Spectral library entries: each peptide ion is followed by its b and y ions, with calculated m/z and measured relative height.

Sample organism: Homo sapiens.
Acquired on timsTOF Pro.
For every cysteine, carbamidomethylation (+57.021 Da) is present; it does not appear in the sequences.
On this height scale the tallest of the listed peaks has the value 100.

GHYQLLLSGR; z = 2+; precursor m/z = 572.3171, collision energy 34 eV
195.088/27 = b2 | 319.172/37 = y3 | 358.151/55 = b3 | 432.257/28 = y4 | 486.210/36 = b4 | 545.341/66 = y5 |
599.294/25 = b5 | 658.425/100 = y6 | 712.378/39 = b6 | 786.483/39 = y7 | 825.462/11 = b7 | 949.547/48 = y8

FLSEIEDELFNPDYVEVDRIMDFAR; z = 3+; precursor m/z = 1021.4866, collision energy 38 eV
261.160/45 = b2 | 348.192/42 = b3 | 393.224/32 = y3 | 454.742/49 = y7 2+ | 477.234/58 = b4 | 508.251/29 = y4 |
561.790/100 = y9 2+ | 590.318/51 = b5 | 719.361/8 = b6 | 757.377/54 = y12 2+ | 834.388/71 = b7 | 863.417/55 = y14 2+ |
920.438/49 = y15 2+ | 963.431/47 = b8 | 993.973/86 = y16 2+ | 1050.515/71 = y17 2+ | 1076.515/28 = b9 | 1115.036/52 = y18 2+ |
1172.549/57 = y19 2+ | 1223.583/24 = b10 | 1237.071/36 = y20 2+ | 1293.613/23 = y21 2+ | 1337.626/15 = b11 | 1358.134/34 = y22 2+ |
1401.650/35 = y23 2+

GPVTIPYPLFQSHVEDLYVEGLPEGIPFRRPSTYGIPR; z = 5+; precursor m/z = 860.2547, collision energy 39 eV
355.198/97 = b4 | 468.282/100 = b5 | 808.955/97 = y14 2+ | 922.002/63 = y16 2+ | 947.491/100 = b17 2+ | 1007.055/63 = y18 2+ |
1029.023/43 = b18 2+ | 1046.574/39 = y9

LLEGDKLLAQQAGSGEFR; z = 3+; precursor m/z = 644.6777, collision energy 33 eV
322.187/64 = y2 | 508.251/32 = y4 | 595.283/45 = y5 | 652.305/44 = y6 | 656.361/31 = b6 | 723.342/33 = y7 |
788.908/100 = y15 2+ | 851.401/39 = y8 | 853.429/51 = y16 2+ | 882.529/41 = b8 | 979.459/59 = y9 | 1081.625/27 = b10 |
1163.580/34 = y11

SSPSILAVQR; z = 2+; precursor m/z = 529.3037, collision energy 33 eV
473.283/43 = y4 | 586.367/67 = y5 | 699.451/53 = y6 | 786.483/100 = y7 | 883.536/40 = y8

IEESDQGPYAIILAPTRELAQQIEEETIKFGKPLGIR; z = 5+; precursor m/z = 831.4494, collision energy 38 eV
243.134/50 = b2 | 459.209/45 = b4 | 555.361/61 = y5 | 574.235/16 = b5 | 615.390/79 = y11 2+ | 679.911/74 = y12 2+ |
683.456/41 = y6 | 702.294/54 = b6 | 740.478/61 = y7 | 744.433/46 = y13 2+ | 759.316/38 = b7 | 808.954/43 = y14 2+ |
865.496/71 = y15 2+ | 887.546/24 = y8 | 929.525/55 = y16 2+ | 1015.641/55 = y9 | 1019.432/100 = b9 | 1029.073/37 = y18 2+ |
1090.469/51 = b10 | 1128.725/41 = y10 | 1203.553/43 = b11 | 1316.637/7 = b12 | 1500.758/24 = b14 | 1532.382/7 = y27 2+

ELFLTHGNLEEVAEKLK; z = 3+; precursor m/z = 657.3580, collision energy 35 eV
260.197/42 = y2 | 388.292/59 = y3 | 390.202/33 = b3 | 513.274/56 = b9 2+ | 517.334/18 = y4 | 588.372/41 = y5 |
615.340/24 = y11 2+ | 687.440/23 = y6 | 798.414/38 = b7 | 816.483/36 = y7 | 855.938/30 = b15 2+ | 864.470/100 = y15 2+ |
912.457/14 = b8 | 912.481/15 = b16 2+ | 921.012/4 = y16 2+ | 945.525/47 = y8 | 1025.542/34 = b9 | 1058.609/29 = y9

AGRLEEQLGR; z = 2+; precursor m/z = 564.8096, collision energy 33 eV
345.224/100 = y3 | 473.283/88 = y4 | 527.294/60 = b5 | 602.326/98 = y5 | 656.336/54 = b6 | 731.368/55 = y6 |
844.452/74 = y7 | 897.479/21 = b8

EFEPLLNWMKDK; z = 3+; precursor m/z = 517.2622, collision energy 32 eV
411.202/40 = y6 2+ | 521.275/66 = y4 | 524.286/100 = y8 2+ | 572.813/80 = y9 2+ | 707.354/73 = y5 | 821.397/85 = y6 |
934.482/92 = y7

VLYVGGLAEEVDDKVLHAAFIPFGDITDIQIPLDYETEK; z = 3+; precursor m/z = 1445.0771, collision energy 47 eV
669.309/58 = y5 | 773.456/97 = b8 | 990.525/100 = b19 2+ | 994.473/59 = y8 | 1120.602/75 = b21 2+ | 1235.615/100 = y10 |
1360.663/15 = b13

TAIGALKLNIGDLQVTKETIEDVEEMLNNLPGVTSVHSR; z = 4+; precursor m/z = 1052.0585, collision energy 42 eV
399.210/15 = y3 | 526.796/70 = y10 2+ | 585.310/57 = y5 | 640.839/46 = y12 2+ | 655.414/43 = b7 | 686.358/30 = y6 |
704.912/100 = b14 2+ | 768.498/53 = b8 | 842.448/30 = y8 | 933.538/29 = b18 2+ | 939.501/65 = y9 | 1040.604/61 = b20 2+ |
1052.585/95 = y10 | 1063.513/44 = y19 2+ | 1105.126/6 = b21 2+ | 1162.639/38 = b22 2+ | 1212.173/35 = b23 2+ | 1280.671/27 = y12 |
1524.795/30 = y14